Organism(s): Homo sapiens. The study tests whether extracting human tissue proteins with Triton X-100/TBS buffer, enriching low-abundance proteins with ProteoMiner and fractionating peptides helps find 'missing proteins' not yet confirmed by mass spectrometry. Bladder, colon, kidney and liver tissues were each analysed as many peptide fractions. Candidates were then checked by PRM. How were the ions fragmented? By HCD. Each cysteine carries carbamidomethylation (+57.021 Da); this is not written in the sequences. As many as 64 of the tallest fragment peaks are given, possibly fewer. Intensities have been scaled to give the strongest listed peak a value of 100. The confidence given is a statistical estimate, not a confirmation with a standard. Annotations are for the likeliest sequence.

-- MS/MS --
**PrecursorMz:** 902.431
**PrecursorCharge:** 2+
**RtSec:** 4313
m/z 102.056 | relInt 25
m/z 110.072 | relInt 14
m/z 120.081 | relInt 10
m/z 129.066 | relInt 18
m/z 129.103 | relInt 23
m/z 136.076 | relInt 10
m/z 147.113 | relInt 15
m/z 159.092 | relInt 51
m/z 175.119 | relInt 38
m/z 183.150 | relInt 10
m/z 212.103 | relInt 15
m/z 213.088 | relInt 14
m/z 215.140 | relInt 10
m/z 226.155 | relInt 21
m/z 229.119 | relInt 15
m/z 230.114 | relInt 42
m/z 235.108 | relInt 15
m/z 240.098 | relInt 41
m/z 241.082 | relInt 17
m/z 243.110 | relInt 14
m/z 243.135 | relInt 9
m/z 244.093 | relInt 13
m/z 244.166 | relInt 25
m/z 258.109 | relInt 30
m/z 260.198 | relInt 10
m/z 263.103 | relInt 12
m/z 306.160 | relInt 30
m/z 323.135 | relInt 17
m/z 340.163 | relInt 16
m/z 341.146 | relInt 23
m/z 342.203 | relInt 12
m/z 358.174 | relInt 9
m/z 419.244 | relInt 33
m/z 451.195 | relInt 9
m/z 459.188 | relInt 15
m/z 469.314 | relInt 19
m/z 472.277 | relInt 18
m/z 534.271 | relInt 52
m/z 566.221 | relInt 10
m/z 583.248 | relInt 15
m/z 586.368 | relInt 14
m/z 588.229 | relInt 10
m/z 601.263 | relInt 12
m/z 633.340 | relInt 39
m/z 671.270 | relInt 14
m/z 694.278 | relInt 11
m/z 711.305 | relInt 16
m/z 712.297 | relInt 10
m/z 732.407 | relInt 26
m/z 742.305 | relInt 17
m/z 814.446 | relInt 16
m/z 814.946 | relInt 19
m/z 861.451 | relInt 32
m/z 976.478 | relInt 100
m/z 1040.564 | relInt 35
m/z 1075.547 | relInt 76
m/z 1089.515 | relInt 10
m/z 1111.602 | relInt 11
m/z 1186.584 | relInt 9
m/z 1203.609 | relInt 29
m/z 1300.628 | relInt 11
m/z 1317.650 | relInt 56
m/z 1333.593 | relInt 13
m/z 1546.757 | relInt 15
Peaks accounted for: y1 +R = 175.119 | y2 +M = 306.160 | y3 +I = 419.244 | y4 +D = 534.271 | y5 +V = 633.340 | y6 +V = 732.407 | y7 +E = 861.451 | y8 +D = 976.478 | y9 +V = 1075.547 | y10 +Q = 1203.609 | y11 +N = 1317.650 | y13 +TQ = 1546.757 | b2 +Q[Deamidated]Q = 258.109 | b5 +TQN = 601.263 | y10-NH3 = 1186.584 | y11-NH3 = 1300.628 | b2-H2O = 240.098 | b2-NH3 = 241.082 | b3-H2O = 341.146 | b5-H2O = 583.248 | b6-H2O = 711.305 | b6-NH3 = 712.297 | a1 = 102.056 | a2 = 230.114 | internal EV = 229.119 | internal QN = 243.110 | internal QTQ-H2O = 340.163 | internal QTQ = 358.174
First choice: Q[Deamidated]QTQNQVDEVVDIMR 80% or QQ[Deamidated]TQNQVDEVVDIMR 20%
Protein match: Vesicle-associated membrane protein 3 (VAMP3, Q15836); Taxon: Homo sapiens; Measured neutral mass: 1802.847 Da